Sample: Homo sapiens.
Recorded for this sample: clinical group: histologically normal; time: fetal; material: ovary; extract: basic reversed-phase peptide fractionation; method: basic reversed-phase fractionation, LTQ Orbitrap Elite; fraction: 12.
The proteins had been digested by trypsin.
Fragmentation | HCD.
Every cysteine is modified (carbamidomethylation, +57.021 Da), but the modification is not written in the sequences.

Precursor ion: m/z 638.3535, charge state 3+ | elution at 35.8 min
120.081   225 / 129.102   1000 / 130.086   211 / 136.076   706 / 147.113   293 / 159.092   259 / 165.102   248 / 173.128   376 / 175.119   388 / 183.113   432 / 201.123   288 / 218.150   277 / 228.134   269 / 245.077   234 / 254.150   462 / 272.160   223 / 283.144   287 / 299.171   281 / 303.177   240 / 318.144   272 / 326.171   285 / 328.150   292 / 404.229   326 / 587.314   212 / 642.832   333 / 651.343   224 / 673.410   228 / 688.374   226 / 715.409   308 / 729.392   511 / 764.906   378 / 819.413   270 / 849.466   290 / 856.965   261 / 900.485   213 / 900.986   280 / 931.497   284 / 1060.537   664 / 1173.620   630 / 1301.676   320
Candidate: ISALNLQIEEEKNKQR
Match probability: 99%
Formula: C81H141N25O28
Monoisotopic mass: 1912.0378 Da
Share of listed intensity explained: 52%
Cleavages seen: 11 of 15
Observed mass: 1912.039 Da
Interpreted peaks:
- 173.128: a_2
- 175.119: y_1
- 183.113: b_2-H2O
- 201.123: b_2
- 228.134: int. LN
- 254.150: b_3-H2O
- 272.160: b_3
- 299.171: int. ALN
- 303.177: y_2
- 587.314: y_9++
- 642.832: y_10-NH3++
- 651.343: y_10++
- 673.410: y_5
- 764.906: y_12++
- 856.965: y_14++
- 900.485: y_15++
- 900.986: y_15++ 13C
- 931.497: y_7
- 1060.537: y_8
- 1173.620: y_9
- 1301.676: y_10